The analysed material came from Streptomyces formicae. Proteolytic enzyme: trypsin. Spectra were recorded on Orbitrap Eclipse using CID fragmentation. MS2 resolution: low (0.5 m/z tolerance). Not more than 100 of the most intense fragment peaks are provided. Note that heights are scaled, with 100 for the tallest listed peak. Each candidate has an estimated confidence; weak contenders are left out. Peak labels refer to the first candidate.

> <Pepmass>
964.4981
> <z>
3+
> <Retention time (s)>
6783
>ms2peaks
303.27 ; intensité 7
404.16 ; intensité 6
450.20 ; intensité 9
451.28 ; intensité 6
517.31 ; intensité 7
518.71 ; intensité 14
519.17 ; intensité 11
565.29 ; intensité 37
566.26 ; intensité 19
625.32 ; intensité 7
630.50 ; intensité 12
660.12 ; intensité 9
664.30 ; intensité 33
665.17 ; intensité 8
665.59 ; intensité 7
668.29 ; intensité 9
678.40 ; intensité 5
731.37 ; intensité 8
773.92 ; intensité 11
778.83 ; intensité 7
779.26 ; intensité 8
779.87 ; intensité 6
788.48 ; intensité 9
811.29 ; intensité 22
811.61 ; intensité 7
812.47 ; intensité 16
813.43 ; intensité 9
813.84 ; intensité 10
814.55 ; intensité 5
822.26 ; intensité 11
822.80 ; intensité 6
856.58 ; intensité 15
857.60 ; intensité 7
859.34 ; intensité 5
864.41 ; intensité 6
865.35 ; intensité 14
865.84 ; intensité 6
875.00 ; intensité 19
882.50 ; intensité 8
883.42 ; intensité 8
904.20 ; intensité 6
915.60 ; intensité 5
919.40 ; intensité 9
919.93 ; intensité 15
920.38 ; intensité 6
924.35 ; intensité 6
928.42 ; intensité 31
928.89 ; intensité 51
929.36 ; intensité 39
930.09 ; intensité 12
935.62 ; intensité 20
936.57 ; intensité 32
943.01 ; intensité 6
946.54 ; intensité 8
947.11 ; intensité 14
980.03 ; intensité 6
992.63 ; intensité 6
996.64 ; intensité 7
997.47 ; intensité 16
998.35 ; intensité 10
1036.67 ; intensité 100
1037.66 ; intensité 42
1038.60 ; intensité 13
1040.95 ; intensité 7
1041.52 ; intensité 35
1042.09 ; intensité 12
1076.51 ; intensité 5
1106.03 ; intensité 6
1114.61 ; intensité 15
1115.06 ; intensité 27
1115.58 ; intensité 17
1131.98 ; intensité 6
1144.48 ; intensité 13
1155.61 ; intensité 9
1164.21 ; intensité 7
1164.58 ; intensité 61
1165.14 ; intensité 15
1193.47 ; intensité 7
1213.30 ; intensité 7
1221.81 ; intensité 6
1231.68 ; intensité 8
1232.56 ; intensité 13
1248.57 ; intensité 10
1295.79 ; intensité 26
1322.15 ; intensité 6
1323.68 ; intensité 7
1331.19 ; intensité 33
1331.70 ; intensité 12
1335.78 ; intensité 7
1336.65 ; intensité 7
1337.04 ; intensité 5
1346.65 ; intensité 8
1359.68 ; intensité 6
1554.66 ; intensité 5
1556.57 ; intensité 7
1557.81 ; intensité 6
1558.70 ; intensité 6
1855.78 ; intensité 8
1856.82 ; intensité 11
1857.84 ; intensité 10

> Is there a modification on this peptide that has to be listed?
Yes, it has a TMTpro tag on the N-terminus.

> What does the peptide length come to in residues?
The peptide is 24 residues long.

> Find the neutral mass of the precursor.
2890.472 Da. Working: subtract the proton mass 1.00728 from the m/z, then multiply by 3.

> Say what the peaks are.
y3 at 303.27; y4 at 450.20; y5 at 565.29; y6 at 664.30; y7 at 811.29; y8 at 882.50; y9 at 997.47; y10 at 1144.48; y12 at 1346.65; y14++ at 778.83; y17 at 1855.78; y17++ at 928.89; y21++ at 1131.98; b1 at 404.16; b2 at 517.31; b3 at 630.50; b4 at 731.37; b5 at 788.48; b6 at 935.62; b7 at 1036.67; b10 at 1335.78; b12++ at 773.92; b17++ at 1041.52; b18++ at 1115.06; b19++ at 1164.58; b20++ at 1221.81; y8-H2O at 864.41; y17-H2O++ at 919.40; b16-H2O++ at 996.64; y15++ or b13-H2O++ at 822.26; y8-NH3 or b14-H2O++ at 865.35; y6 M+1 at 665.17; y9 M+1 at 998.35; b7 M+1 at 1037.66; b10 M+1 at 1336.65; y17 M+1 at 1856.82

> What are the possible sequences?
[TMTpro]-VLLTGFTPDSPLDSFDAFVDFAGR
ID confidence: 0.99
Alternatives: none in contention

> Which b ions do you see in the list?
b1, b2, b3, b4, b5, b6, b7, b10, b12, b17, b18, b19 and b20.